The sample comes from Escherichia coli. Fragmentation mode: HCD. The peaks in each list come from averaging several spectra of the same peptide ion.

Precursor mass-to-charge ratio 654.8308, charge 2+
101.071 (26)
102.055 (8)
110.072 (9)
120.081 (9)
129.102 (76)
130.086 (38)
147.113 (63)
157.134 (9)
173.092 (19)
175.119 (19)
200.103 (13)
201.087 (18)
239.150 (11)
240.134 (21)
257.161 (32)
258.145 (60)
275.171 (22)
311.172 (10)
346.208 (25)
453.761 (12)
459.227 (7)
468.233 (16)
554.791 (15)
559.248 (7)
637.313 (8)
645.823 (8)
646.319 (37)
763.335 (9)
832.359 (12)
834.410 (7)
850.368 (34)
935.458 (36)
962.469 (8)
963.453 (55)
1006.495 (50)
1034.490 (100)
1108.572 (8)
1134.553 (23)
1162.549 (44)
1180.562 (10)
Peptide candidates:
#1 AESDRGFSLAQK [near certain]
Modifications: none; Molecular formula: C55H89N17O20; Theoretical neutral mass: 1307.6470 Da; Species: Escherichia coli
Peak assignments: y1 (147.113), y2 (275.171), y3 (346.208), y8 2+ (453.761), y10 (1108.572), y10 2+ (554.791), b2 (201.087), b5 (559.248), b7 (763.335), b8 (850.368), b9 (963.453), b10 (1034.490), b11 (1162.549), y1-H2O (129.102), y1-NH3 (130.086), y2-H2O (257.161), y2-NH3 (258.145), b8-H2O (832.359), a2 (173.092), a9 (935.458), a10 (1006.495), a11 (1134.553), prec-H2O 2+ (645.823), prec-NH3 2+ (646.319), internal AQ (200.103), imm(Q) (101.071), imm(E) (102.055), imm(F) (120.081)